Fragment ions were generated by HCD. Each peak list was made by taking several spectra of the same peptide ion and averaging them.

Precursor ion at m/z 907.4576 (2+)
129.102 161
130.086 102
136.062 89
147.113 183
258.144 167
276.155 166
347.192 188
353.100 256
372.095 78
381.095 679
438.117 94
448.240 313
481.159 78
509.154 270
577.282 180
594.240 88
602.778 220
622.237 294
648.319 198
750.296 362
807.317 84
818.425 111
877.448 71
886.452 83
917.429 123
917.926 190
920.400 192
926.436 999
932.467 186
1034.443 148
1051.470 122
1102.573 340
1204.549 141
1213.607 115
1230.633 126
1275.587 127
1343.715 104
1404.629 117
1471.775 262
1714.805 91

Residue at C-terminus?
Lysine (K).

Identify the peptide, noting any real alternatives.
HY(+42.01)GALQGLNK(+42.01)AETAEK (99%)

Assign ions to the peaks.
  147.113 y1+ +K
  276.155 y2+ +E
  347.192 y3+ +A
  448.240 y4+ +T
  577.282 y5+ +E
  648.319 y6+ +A
  818.425 y7+ +K(+42.01)
  932.467 y8+ +N
  1102.573 y10+ +GL
  1230.633 y11+ +Q
  1343.715 y12+ +L
  1471.775 y14+ +GA
  129.102 y1-H2O+
  130.086 y1-NH3+
  258.144 y2-H2O+
  1213.607 y11-NH3+

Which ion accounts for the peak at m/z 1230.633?
At m/z 1230.633: y11+, corresponding to the last 11 residues (QGLNKAETAEK), charge 1+.

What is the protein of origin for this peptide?
2,3-bisphosphoglycerate-dependent phosphoglycerate mutase (gpmA, P62707), residues 91 to 106.

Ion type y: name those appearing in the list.
y1, y2, y3, y4, y5, y6, y7, y8, y10, y11, y12 and y14.